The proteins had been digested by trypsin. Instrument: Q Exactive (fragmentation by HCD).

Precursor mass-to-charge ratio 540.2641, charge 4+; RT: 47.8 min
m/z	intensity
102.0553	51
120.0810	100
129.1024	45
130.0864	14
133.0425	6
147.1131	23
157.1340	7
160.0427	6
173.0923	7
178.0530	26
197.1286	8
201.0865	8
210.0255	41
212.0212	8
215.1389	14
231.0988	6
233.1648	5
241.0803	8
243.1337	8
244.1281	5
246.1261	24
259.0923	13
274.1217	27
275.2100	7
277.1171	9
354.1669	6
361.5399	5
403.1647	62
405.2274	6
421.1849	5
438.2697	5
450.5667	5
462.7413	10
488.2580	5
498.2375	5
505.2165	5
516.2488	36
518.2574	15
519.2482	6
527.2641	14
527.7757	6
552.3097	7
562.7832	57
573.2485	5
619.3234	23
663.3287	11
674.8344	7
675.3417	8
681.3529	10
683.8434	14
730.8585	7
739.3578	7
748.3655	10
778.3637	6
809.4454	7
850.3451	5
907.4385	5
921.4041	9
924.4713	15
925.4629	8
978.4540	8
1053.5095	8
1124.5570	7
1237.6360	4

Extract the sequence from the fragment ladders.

For precursor m/z 540.2641 and charge 4+: neutral mass 2157.027 Da.

Take water plus a proton (19.018) as the start and read the y series from the C-terminus:
y1 147.1131: +128.0953 = K
y2 275.2100: +128.0969 = K
y3 438.2697: +163.0597 = Y
y4 552.3097: +114.0400 = N
y5 681.3529: +129.0432 = E
y6 809.4454: +128.0925 = K
y7 924.4713: +115.0259 = D
y8 1053.5095: +129.0382 = E
y9 1124.5570: +71.0475 = A
y10 1237.6360: +113.0790 = L/I
Last y ion to MH+: 920.40 = a gap that this step does not resolve

b series read N-terminus first; origin at a proton (1.007):
b2 274.1217: +273.1144 = perhaps C(+57.02) + L/I, or S + W (order unknown)
b3 403.1647: +129.0430 = E
b4 516.2488: +113.0841 = L/I
b? 921.4041: +405.1553 = a gap that this step does not resolve

The steps fix [gap 273.1144]EL[gap 405.1553]LAEDKENYKK, where a mass stands for residues that they leave open. Mass does not tell L from I, so L stands for either.

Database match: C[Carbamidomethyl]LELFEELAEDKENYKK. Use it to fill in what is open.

C[Carbamidomethyl]L accounts for the 273.1144 gap (calc. 273.115).
FEE accounts for the 405.1553 gap (calc. 405.154).
Calculated mass 2157.030 Da; observed 2157.027 Da.

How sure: 99%
Assignments: 102.0553 imm(E), 120.0810 imm(F), 129.1024 y1-H2O, 130.0864 y1-NH3, 133.0425 a1, 147.1131 y1, 173.0923 int. AE-CO, 201.0865 int. AE, 215.1389 int. LE-CO, 231.0988 int. EE-CO, 241.0803 int. EE-H2O, 243.1337 int. LE, 244.1281 int. DK, 246.1261 a2, 259.0923 int. EE, 274.1217 b2, 275.2100 y2, 277.1171 int. FE, 403.1647 b3, 405.2274 y6++, 438.2697 y3, 462.7413 y7++, 498.2375 b4-H2O, 516.2488 b4, 518.2574 y8-H2O++, 527.2641 y8++, 552.3097 y4, 562.7832 y9++, 619.3234 y10++, 674.8344 y11-H2O++, 675.3417 y11-NH3++, 681.3529 y5, 683.8434 y11++, 739.3578 b12++, 748.3655 y12++, 809.4454 y6, 907.4385 y7-NH3, 921.4041 b7, 924.4713 y7, 1053.5095 y8, 1124.5570 y9, 1237.6360 y10